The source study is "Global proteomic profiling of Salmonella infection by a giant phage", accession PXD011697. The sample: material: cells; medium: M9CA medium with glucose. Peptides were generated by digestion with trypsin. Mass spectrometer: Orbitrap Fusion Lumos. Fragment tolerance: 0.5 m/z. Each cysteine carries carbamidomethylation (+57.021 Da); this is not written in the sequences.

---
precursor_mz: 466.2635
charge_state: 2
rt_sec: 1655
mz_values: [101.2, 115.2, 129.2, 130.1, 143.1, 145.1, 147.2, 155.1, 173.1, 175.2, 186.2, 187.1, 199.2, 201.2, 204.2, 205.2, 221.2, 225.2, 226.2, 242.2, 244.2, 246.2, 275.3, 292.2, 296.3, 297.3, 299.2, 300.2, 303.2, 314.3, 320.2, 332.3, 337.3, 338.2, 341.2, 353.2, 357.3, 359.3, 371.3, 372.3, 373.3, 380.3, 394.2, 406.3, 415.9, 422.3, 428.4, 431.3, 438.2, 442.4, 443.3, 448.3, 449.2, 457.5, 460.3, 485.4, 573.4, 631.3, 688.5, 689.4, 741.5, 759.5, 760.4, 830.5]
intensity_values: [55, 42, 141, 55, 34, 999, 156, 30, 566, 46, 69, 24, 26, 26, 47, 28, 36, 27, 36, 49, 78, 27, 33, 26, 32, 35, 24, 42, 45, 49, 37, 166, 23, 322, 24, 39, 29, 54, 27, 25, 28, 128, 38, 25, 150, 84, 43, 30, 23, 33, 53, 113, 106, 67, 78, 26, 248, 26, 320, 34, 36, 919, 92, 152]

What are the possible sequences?
TAADLQGKK
Match probability: 0.99
Alternatives: none close

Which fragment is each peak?
y1-H2O (129.2), a2 (145.1), y1 (147.2), b2-H2O (155.1), b2 (173.1), b3-H2O (226.2), b3 (244.2), y2 (275.3), y3-H2O (314.3), y3 (332.3), b4-H2O (341.2), b4 (359.3), y7 2+ (380.3), y8 2+ (415.9), y4-H2O (442.4), y4-NH3 (443.3), y4 (460.3), y5 (573.4), y6 (688.5), y6 iso1 (689.4), y7-H2O (741.5), y7 (759.5), y7 iso1 (760.4), y8 (830.5)

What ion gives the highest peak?
The peak at m/z 145.1 comes from a2, that is, the first 2 residues (TA), charge 1+, minus CO.